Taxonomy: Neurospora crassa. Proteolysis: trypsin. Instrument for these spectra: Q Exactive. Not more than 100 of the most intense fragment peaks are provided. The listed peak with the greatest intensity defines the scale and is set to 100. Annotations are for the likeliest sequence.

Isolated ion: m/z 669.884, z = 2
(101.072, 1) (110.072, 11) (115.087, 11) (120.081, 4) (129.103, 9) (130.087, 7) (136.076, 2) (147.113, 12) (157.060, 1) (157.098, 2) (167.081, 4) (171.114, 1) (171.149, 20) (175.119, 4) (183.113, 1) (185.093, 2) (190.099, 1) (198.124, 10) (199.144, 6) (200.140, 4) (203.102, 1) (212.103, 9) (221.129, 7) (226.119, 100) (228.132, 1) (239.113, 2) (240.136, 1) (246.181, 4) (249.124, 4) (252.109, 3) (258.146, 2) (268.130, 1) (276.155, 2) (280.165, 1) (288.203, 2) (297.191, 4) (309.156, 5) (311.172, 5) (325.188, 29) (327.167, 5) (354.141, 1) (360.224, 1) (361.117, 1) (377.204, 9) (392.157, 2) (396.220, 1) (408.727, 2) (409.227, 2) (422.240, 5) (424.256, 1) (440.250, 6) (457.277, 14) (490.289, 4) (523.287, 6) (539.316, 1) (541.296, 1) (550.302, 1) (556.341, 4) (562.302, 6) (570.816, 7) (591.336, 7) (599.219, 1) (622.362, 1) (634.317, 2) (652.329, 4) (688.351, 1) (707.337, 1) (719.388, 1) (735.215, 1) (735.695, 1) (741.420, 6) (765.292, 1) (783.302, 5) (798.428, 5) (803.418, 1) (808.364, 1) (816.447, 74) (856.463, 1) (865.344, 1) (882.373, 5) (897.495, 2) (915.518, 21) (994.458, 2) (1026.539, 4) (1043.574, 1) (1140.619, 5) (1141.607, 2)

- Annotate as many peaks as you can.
  Q immonium 101.072; y1-H2O 129.103; y1-NH3 130.087; y1 147.113; a2 171.149; b2 199.144; y2-H2O 258.146; y2 276.155; internal-PQT-H2O 309.156; internal-VPQ 325.188; internal-PQT 327.167; y3 377.204; y7^2+ 408.727; y7^2+ 13C 409.227; internal-PQVP 422.240; b4 424.256; internal-PQTL 440.250; y4 490.289; internal-PQTLT 541.296; internal-PQVPQ 550.302; y10-NH3^2+ 562.302; y10^2+ 570.816; y5 591.336; y6 719.388; y7-H2O 798.428; y7 816.447; y8 915.518; y9-NH3 1026.539; y9 1043.574; y10 1140.619

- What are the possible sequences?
  VVPQVPQTLTEK 99%

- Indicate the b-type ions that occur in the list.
  b2 and b4.

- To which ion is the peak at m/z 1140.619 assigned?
  The peak at m/z 1140.619 comes from y10, that is, the last 10 residues (PQVPQTLTEK), charge 1+.

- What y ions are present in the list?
  y1, y2, y3, y4, y5, y6, y7, y8, y9 and y10.

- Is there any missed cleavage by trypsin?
  No site was missed.